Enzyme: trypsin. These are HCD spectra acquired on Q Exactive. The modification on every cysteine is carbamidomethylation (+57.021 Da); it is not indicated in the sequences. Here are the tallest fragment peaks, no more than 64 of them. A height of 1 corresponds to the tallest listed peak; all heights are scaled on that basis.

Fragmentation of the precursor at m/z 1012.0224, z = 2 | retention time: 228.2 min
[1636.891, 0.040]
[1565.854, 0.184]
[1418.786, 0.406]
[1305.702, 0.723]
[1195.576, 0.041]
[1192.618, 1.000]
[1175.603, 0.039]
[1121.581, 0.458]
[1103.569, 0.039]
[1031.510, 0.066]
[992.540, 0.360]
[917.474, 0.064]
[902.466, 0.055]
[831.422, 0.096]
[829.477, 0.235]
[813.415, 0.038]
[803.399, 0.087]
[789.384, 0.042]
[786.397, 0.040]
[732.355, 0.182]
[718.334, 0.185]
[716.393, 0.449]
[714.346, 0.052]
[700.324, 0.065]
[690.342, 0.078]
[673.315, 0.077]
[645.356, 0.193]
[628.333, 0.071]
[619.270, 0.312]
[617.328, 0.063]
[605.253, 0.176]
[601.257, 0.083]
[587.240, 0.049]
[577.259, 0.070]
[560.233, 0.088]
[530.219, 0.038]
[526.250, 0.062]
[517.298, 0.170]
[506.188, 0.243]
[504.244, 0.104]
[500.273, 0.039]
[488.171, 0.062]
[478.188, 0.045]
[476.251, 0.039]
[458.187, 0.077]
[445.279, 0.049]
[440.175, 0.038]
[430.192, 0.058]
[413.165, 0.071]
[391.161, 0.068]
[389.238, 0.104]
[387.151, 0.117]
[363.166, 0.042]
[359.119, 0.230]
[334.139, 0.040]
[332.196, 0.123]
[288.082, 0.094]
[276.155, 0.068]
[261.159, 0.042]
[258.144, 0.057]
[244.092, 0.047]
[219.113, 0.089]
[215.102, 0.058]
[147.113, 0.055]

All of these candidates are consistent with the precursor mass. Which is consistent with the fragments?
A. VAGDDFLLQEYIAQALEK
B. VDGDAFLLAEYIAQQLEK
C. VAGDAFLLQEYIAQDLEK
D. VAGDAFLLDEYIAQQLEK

Answer: B
Compare the matched b and y ions: 11 for A, 22 for B, 3 for C and 11 for D.

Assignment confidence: very strong, 99%
Annotation:
147.113	y1
215.102	b2
219.113	internal AF
244.092	internal GDA
258.144	y2-H2O
261.159	internal FL
276.155	y2
288.082	internal DGD
332.196	internal AFL
334.139	internal DAF
359.119	internal DGDA
387.151	b4
389.238	y3
391.161	internal GDAF
430.192	a5
440.175	b5-H2O
445.279	internal AFLL
458.187	b5
476.251	internal YIAQ
500.273	y4-NH3
517.298	y4
577.259	a6
587.240	b6-H2O
605.253	b6
628.333	y5-NH3
645.356	y5
690.342	a7
700.324	b7-H2O
716.393	y6
718.334	b7
813.415	b8-H2O
829.477	y7
831.422	b8
902.466	b9
992.540	y8
1031.510	b10
1103.569	y9-H2O
1121.581	y9
1192.618	y10
1305.702	y11
1418.786	y12
1565.854	y13
1636.891	y14